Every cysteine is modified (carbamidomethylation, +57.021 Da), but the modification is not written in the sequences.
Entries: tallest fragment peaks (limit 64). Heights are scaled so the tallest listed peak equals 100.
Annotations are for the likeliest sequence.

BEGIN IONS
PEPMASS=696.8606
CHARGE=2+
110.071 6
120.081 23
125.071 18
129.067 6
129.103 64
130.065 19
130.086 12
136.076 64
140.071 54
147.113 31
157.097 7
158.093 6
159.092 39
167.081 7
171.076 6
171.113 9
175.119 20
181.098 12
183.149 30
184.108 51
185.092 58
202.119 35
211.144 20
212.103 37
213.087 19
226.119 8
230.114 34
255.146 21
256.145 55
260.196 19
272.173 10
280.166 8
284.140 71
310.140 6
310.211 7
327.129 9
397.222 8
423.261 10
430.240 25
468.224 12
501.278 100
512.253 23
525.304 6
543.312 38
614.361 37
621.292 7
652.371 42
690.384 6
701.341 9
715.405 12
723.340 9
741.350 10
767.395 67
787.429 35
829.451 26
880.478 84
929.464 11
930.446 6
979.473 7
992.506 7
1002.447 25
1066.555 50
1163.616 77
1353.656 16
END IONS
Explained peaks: y1 (147.113), y2 (260.196), y3 (423.261), y6 (652.371), y7 (767.395), y8 (880.478), y9 (1066.555), y10 (1163.616), b2 (230.114), b6 (741.350), y1-H2O (129.103), y1-NH3 (130.086), b2-H2O (212.103), b2-NH3 (213.087), b3-NH3 (310.140), b6-H2O (723.340), a2 (202.119), internal PWL (397.222), internal PWLD (512.253), imm. Y (136.076), imm. W (159.092)
Matches:
#1 QTPWLDGTAYLK: firm, 99%
Chemical formula: C65H97N15O19; Calculated mass: 1391.7085 Da; Precursor mass error: -1.3 ppm; Bond coverage: 8 of 11; Neutral mass: 1391.707 Da; Order not shown by the fragments: Q1-T2, G7-A9

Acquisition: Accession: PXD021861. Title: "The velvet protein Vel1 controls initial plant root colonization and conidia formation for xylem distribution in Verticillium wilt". Sample species: Verticillium dahliae JR2. Sample conditions: strain: JR2; material: mycelium; medium: potato dextrose medium; time: 72 h growth; extract: GFP-Trap affinity pull-down. The sample was digested using trypsin. Recorded on Q Exactive HF. Charge deconvolution was applied to those fragments whose charge was readable.